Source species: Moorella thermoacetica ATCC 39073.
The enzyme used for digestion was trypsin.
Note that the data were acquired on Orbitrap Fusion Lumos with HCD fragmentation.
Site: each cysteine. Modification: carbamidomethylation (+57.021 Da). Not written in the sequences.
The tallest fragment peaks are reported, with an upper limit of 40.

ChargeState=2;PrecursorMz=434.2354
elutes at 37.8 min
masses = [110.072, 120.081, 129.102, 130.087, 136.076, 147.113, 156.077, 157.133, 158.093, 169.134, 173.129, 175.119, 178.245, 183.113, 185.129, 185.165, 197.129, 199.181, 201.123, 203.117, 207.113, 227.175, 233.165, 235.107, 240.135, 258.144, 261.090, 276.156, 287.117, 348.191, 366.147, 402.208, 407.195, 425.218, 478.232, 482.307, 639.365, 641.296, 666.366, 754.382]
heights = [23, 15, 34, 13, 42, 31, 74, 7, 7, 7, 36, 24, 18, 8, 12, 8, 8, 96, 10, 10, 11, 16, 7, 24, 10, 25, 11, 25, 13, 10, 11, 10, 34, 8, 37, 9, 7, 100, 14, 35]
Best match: LLYAMEK
Probability: 99%
PTMs: none
Elemental formula: C40H66N8O11S
Calculated monoisotopic mass: 866.4572 Da
Mass error: -1.1 ppm
Share of listed intensity explained: 62%
Backbone bonds with an ion: 6 of 6
Order taken from the database: none
Explained peaks: 129.102 is y1-18; 130.087 is y1-17; 136.076 is immonium Y; 147.113 is y1; 199.181 is a2; 207.113 is int. YA-28; 227.175 is b2; 235.107 is int. YA; 258.144 is y2-18; 261.090 is int. ME; 276.156 is y2; 348.191 is int. LYA; 366.147 is int. YAM; 407.195 is y3; 478.232 is y4; 641.296 is y5; 754.382 is y6